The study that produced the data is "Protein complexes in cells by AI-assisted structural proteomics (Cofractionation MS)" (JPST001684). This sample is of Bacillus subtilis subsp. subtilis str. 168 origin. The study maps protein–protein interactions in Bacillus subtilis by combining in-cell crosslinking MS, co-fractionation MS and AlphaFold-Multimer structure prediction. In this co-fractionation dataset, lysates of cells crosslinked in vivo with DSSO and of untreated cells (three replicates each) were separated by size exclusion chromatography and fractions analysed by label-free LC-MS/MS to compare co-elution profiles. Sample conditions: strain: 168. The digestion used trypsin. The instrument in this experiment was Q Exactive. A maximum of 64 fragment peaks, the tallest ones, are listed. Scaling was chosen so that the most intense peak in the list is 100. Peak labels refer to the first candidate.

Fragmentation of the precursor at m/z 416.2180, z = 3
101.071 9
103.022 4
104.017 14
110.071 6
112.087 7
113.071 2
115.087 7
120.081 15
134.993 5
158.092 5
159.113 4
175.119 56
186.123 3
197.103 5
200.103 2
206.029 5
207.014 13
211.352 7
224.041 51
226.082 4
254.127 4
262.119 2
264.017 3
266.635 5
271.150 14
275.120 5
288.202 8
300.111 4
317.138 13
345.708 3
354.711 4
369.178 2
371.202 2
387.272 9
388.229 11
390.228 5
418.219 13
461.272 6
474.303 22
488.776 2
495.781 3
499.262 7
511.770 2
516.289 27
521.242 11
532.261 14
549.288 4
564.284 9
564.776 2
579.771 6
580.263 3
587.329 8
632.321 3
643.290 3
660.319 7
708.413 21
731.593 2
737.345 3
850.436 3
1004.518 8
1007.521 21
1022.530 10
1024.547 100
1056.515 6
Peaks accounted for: 175.119 y1, 388.229 y3, 516.289 y4, 587.329 y5, 271.150 b2, 418.219 b3, 532.261 b4, 266.635 b4(2+), 660.319 b5, 158.092 y1-17, 371.202 y3-17, 499.262 y4-17, 254.127 b2-17, 643.290 b5-17, 390.228 a3, 632.321 a5, 101.071 imm(Q), 112.087 imm(R-17), 120.081 imm(F)
Proposed peptides:
  RNFNQAQNVR, confident, 99%
Modified residues: none | Chemical formula: C51H83N21O16 | Theoretical neutral mass: 1245.6327 Da | Bond coverage: 7 of 9 | From protein: Transcription termination/antitermination protein NusA (nusA, P32727) | Location: 37-46 | Protein's organism: Bacillus subtilis | Residues whose order the peaks leave open: R1-N2, N8-V9